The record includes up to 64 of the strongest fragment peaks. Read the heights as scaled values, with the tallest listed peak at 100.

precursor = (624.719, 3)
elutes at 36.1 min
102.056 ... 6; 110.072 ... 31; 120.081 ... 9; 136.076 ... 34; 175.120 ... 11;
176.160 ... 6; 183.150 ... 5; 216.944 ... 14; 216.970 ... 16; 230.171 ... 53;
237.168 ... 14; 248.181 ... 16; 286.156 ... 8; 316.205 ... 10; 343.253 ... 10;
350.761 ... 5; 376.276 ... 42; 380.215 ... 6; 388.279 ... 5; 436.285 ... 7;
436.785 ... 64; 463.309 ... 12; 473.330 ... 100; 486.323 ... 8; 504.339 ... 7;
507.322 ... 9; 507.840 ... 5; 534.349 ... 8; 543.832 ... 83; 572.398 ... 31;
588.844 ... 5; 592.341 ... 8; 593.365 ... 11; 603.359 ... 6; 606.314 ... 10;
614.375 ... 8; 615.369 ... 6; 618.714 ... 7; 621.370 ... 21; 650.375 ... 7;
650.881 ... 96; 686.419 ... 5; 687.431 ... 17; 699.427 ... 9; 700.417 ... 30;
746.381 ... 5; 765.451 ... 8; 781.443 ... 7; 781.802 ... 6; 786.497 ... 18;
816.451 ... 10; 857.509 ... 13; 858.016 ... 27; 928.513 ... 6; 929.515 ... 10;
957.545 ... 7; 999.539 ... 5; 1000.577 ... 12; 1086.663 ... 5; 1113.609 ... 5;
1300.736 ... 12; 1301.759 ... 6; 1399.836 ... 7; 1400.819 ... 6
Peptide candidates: {"(+229.16)-IK(+229.16)GDVDVDVPK(+229.16)": "99%"}
Formula: C76[13C]12H149N16[15N]3O24 | Calculated monoisotopic mass: 1871.1336 Da | Intensity explained: 60% | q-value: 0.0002 | Protein match: AHNAK nucleoprotein (Ahnak, A0ABK0LFP9) | Protein positions: 2219-2229 | Order not fixed by the main ion series: G3-D4
What each peak is:
y1 376.28
y2 473.33
y2++ 237.17
y3 572.40
y4 687.43
y5 786.50
y7 1000.58
y10++ 765.45
b1 343.25
b2++ 350.76
b4++ 436.79
b5++ 486.32
b6 1086.66
b6++ 543.83
b7++ 593.37
b8 1300.74
b8++ 650.88
b9 1399.84
b9++ 700.42
precursor-H2O+++ 618.71
cleaved tag 230.17

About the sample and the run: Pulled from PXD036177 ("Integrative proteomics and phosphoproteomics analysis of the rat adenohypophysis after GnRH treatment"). The sample originates from Rattus norvegicus. Conditions of this sample: material: adenohypophysis; multiplexed conditions: negative control and GnRH (gonadorelin) treated. Enzymatic digestion was performed using trypsin. Instrument and fragmentation method: Q Exactive HF, HCD.